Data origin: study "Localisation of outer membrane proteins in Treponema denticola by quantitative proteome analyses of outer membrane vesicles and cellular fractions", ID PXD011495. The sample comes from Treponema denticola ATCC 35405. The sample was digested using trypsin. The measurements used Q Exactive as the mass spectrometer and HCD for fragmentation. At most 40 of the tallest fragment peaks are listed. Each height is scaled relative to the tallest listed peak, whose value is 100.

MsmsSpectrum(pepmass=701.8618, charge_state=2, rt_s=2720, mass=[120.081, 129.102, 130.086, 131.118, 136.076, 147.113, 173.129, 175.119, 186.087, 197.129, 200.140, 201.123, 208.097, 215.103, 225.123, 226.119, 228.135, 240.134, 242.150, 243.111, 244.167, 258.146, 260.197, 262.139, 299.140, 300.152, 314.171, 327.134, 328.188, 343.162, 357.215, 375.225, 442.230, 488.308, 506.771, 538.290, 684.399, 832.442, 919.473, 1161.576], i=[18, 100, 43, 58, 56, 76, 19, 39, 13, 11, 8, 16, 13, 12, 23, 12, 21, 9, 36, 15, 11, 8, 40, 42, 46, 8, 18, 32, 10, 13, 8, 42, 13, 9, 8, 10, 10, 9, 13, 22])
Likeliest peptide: LQGGQSSE(me)NLDIK
Confidence: probable
Alternatives: none in contention
Modifications: methylation on E8 | Formula: C58H99N17O23 | Theoretical neutral mass: 1401.7100 Da | Precursor error: -0.7 ppm | Intensity explained: 46% | Neutral mass: 1401.709 Da | Order not shown by the fragments: L1-Q2, G3-Q5, S7-N9
Assignments: 129.102 y1-H2O, 130.086 y1-NH3, 147.113 y1, 225.123 b2-NH3, 242.150 b2, 243.111 internal QGG, 260.197 y2, 343.162 internal NLD, 357.215 y3-H2O, 375.225 y3, 488.308 y4, 832.442 y7, 919.473 y8, 1161.576 y11